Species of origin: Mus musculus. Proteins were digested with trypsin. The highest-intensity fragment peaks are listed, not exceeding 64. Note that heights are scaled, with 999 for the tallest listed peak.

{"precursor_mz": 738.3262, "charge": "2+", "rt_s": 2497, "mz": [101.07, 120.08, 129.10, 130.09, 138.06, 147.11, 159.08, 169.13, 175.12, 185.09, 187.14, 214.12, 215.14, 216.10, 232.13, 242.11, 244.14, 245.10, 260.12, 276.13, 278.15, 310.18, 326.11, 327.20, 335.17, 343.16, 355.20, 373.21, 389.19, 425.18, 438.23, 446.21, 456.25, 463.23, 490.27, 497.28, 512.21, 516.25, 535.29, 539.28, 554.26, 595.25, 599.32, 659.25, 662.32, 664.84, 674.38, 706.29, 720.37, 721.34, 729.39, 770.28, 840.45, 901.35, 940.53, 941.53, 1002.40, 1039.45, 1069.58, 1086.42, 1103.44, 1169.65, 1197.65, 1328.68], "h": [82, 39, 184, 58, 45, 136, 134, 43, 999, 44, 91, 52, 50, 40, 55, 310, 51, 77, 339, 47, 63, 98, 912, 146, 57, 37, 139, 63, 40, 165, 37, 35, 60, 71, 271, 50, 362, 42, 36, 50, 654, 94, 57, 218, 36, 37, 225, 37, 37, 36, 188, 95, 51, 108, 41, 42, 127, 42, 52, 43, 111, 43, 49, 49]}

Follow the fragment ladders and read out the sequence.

Precursor m/z = 738.3262, charge = 2+, neutral mass = 1474.638 Da.

y series, C-terminal residue first, counted from water plus a proton (19.018):
y1 175.12: +156.10 = R
y2 326.11: +150.99 = C(+47.98)
y3 425.18: +99.07 = V
y4 512.21: +87.03 = S
y5 659.25: +147.04 = M(+15.99)
y7 901.35: +242.10 = tentatively N + Q, order unknown
y8 1002.40: +101.05 = T
y9 1103.44: +101.04 = T
Subtract the last y ion from the whole peptide (MH+): 372.21 = an unresolved gap

b series, read from the N-terminus, starting from a proton (1.007):
b2 159.08: +158.07 = tentatively A + S, or G + T, order unknown
b3 260.12: +101.04 = T
b4 373.21: +113.09 = L/I

Sequence with mass gaps: (158.07 Da)TLTT(242.10 Da)M[Oxidation]SVC[Trioxidation]R. I and L are not distinguished.

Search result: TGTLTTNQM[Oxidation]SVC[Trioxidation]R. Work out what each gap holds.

158.07 = TG (calculated 158.069)
242.10 = NQ (calculated 242.102)
Its calculated mass is 1474.639 Da, and the precursor gives 1474.638.

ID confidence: 90%
Identified fragments: 101.07 [Q immonium], 159.08 [b2], 175.12 [y1], 187.14 [int TL-CO], 215.14 [int TL], 216.10 [int TN], 232.13 [a3], 242.11 [b3-H2O], 260.12 [b3], 326.11 [y2], 355.20 [b4-H2O], 373.21 [b4], 425.18 [y3], 456.25 [b5-H2O], 512.21 [y4], 595.25 [y5-CH4SO], 659.25 [y5], 770.28 [y6-NH3], 901.35 [y7], 1002.40 [y8], 1039.45 [y9-CH4SO], 1086.42 [y9-NH3], 1103.44 [y9]